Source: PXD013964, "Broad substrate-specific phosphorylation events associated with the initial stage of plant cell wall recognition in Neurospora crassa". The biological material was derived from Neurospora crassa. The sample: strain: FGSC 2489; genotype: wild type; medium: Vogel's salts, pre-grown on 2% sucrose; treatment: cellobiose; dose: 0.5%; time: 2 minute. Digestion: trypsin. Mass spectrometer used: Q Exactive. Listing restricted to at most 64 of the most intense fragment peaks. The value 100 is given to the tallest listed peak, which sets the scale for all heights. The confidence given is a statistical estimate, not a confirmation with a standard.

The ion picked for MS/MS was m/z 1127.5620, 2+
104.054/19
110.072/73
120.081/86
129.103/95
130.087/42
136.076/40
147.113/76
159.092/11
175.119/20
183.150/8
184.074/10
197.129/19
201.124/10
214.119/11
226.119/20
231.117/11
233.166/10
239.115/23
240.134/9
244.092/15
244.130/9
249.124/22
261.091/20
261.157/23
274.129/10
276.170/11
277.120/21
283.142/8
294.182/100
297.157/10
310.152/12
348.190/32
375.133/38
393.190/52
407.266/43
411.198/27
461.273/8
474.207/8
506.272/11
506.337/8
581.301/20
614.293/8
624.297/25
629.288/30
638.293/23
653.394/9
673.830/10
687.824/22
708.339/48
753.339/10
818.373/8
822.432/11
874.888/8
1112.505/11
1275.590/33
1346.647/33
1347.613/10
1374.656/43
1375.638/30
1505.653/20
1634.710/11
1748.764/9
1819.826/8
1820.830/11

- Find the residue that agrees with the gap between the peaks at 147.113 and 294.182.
  The gap equals 147.069 and corresponds to phenylalanine (F), which has a residue mass of 147.068.

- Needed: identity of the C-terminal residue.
  Lysine, symbol K.

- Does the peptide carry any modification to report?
  No reportable modification.

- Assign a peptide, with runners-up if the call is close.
  FEFQRPYGSYVMENVLFK
Confidence in the match: probable

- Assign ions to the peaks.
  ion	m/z
y1	147.11
y2	294.18
y3	407.27
y4	506.34
b2	277.12
b5	708.34
b9	1112.51
b10	1275.59
b10++	638.29
b11	1374.66
b11++	687.82
b12++	753.34
b13	1634.71
b14	1748.76
b14++	874.89
y1-H2O	129.10
y1-NH3	130.09
y2-H2O	276.17
b10-H2O++	629.29
a2	249.12
a11	1346.65
int NV	214.12
int VM	231.12
int EN	244.09
int ME	261.09
int MEN	375.13
imm(M)	104.05
imm(F)	120.08
imm(Y)	136.08

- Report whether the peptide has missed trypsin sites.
  Count: 0.

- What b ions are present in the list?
  b2, b5, b9, b10, b11, b12, b13 and b14.

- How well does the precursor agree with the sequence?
  A theoretical m/z of 1127.5537 puts the error at +7.4 ppm.

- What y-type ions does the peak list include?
  y1, y2, y3 and y4.